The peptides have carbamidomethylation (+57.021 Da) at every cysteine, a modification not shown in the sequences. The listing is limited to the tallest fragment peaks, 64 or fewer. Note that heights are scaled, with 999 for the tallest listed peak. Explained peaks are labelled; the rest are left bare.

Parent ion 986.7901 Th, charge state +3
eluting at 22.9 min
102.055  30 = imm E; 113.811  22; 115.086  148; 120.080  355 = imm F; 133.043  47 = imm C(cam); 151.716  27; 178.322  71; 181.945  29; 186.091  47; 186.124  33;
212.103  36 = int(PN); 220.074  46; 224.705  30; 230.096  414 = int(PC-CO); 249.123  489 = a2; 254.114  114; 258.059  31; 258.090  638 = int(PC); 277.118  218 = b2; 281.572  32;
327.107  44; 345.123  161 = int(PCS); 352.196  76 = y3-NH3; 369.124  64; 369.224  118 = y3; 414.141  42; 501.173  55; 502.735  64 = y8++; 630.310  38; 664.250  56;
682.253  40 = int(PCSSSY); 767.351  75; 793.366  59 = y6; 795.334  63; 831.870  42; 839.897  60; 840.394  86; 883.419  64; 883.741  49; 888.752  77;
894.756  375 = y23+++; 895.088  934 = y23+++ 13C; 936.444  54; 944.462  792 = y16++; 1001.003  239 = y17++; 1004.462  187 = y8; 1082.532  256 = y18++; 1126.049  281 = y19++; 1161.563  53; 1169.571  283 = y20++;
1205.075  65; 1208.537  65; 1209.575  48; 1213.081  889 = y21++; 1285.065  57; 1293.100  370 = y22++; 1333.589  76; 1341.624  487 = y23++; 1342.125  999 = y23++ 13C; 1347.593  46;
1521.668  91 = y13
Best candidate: FEPCSSSYLPLRPSEGFPNYCTPPR (confidence 0.99)
Chemical formula: C132H192N34O40S2
Theoretical neutral mass: 2957.3476 Da
Intensity explained: 82%
Bond coverage: 12 of 24

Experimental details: The digest was prepared with trypsin. Spectra from Orbitrap Fusion Lumos.